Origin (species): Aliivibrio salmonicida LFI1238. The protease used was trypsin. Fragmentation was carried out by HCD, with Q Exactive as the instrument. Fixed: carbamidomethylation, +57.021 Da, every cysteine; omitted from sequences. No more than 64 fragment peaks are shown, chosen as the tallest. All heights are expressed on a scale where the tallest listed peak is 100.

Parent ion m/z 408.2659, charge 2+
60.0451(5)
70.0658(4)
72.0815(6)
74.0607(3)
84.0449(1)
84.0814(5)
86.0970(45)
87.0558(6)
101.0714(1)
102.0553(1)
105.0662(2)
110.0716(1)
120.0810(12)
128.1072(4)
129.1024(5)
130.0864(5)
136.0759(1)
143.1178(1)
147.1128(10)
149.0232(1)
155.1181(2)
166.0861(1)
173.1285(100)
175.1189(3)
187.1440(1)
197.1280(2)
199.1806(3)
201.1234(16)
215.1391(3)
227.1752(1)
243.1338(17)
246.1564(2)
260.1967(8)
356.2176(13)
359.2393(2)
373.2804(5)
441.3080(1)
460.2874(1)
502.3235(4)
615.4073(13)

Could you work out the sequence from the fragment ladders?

Precursor neutral mass is 814.517 Da (m/z 408.2659, charge state 2+).

Reading from the C-terminal end, the y series starts at water plus a proton (19.018):
y1 147.1128: +128.0950 = K
y2 260.1967: +113.0839 = L/I
y3 373.2804: +113.0837 = L/I
y4 502.3235: +129.0431 = E
y5 615.4073: +113.0838 = L/I
Spacing between the final y ion and MH+: 200.12 = tentatively L/I + S, or T + V, order unknown

So far the sequence reads <200.12>LELLK, with masses in place of the unread parts. L = Leu or Ile.

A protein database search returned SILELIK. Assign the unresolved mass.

SI weighs 200.116, for the gap of 200.12.
Calculated mass 814.516 Da; observed 814.517 Da.

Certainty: 99%
Fragment annotation: 60.05 [a1]; 84.04 [Imm-E-H2O]; 84.08 [Imm-K-NH3]; 86.10 [Imm-L/I]; 102.06 [Imm-E]; 129.10 [y1-H2O]; 130.09 [y1-NH3]; 147.11 [y1]; 173.13 [a2]; 199.18 [internal IL-CO]; 201.12 [b2]; 215.14 [internal LE-CO]; 227.18 [internal IL]; 243.13 [internal LE]; 260.20 [y2]; 356.22 [internal ILE]; 373.28 [y3]; 502.32 [y4]; 615.41 [y5]